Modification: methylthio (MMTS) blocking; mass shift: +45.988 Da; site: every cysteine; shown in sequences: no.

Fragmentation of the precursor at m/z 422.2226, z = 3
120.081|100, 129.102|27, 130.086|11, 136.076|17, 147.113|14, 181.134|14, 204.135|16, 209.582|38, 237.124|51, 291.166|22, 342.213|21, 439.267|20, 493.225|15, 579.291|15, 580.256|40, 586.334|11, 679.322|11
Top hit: KVNPFVSSDSGK
Chance of being right: 0.99
Modified residues: none
Error: +0.0 ppm
Share of listed intensity explained: 70%
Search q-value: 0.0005
Source protein: Large ribosomal subunit protein uL24 (rpl-26, Q19869)
Residues: 2-13
Taxon: Caenorhabditis elegans
Measured neutral mass: 1263.646 Da
Ion assignments:
120.081  immonium F
129.102  y1-H2O
130.086  y1-NH3
147.113  y1
204.135  y2
291.166  y3
342.213  b3
439.267  b4
493.225  y5
580.256  y6
586.334  b5
679.322  y7

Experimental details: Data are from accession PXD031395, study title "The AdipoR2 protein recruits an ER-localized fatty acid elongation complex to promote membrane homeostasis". Species listed for the study: Caenorhabditis elegans and Homo sapiens. Sample conditions: material: whole worms; genotype: HA::PAQR-2 (endogenous tag); extract: anti-HA immunoprecipitate; method: Q Exactive HF, HCD. Proteins were subjected to digestion with trypsin. Fragmentation by HCD.